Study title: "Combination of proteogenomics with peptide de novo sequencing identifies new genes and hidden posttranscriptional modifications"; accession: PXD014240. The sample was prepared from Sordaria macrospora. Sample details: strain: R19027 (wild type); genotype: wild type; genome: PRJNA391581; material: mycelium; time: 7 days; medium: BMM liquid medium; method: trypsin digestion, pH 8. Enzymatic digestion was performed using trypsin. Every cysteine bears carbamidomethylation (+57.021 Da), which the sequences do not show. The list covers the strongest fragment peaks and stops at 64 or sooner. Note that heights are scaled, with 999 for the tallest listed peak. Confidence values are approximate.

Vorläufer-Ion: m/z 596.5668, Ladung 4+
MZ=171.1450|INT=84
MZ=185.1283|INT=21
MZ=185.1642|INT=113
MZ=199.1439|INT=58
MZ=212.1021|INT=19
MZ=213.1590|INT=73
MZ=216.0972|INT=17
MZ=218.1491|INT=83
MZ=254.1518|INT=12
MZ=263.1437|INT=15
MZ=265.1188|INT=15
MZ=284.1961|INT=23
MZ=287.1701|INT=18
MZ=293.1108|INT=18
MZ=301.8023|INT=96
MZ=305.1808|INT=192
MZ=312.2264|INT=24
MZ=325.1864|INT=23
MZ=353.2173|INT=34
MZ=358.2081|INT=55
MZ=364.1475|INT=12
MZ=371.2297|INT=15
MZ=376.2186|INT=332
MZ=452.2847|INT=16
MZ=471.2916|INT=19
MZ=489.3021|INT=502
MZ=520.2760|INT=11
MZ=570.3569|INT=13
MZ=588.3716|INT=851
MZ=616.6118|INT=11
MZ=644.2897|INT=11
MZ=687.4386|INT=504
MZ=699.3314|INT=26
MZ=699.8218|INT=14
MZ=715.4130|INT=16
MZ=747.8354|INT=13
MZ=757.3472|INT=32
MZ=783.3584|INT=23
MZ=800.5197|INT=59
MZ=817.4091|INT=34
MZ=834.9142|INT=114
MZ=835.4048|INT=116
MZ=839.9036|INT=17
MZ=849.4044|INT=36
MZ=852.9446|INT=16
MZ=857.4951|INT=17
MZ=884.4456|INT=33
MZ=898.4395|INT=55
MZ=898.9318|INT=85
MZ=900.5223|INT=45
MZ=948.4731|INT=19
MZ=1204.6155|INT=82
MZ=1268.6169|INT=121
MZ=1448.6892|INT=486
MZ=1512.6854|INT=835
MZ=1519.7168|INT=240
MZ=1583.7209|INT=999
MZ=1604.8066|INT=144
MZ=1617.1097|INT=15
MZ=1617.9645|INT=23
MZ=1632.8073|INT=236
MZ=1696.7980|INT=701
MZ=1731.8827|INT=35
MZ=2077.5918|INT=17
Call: SQGRLPRPM[+15.9949]NDEDALVVIASAK
Est. probability: 99%
Alternatives: -
Modifications: oxidation on M9 | Elemental formula: C100H171N31O34S | Theoretical neutral mass: 2382.2325 Da | Precursor error: +2.3 ppm | Intensity explained: 86% | Bonds covered: 12 of 21 | Protein: Ubiquitin-activating enzyme E1 1 (SMACR_01774, A0A8S9A3E3) | Location: 321-342
Explained peaks:
- 218.15: y2
- 305.18: y3
- 376.22: y4
- 489.30: y5
- 588.37: y6
- 687.44: y7
- 800.52: y8
- 216.10: b2
- 520.28: b9^2
- 1268.62: b11
- 699.33: b12^2
- 1512.69: b13
- 1583.72: b14
- 1696.80: b15
- 898.44: b16^2
- 287.17: y3-H2O
- 358.21: y4-H2O
- 471.29: y5-H2O
- 570.36: y6-H2O
- 263.14: b5-NH3^2
- 1204.62: b11-CH4SO
- 1448.69: b13-CH4SO
- 747.84: b13-H2O^2
- 1519.72: b14-CH4SO
- 783.36: b14-H2O^2
- 1632.81: b15-CH4SO
- 839.90: b15-H2O^2
- 1731.88: b16-CH4SO
- 185.13: int(AL)
- 185.16: int(LV-CO)
- 199.14: int(VV)
- 213.16: int(LV)
- 284.20: int(ALV)
- 312.23: int(LVV)
- 371.23: int(VIAS)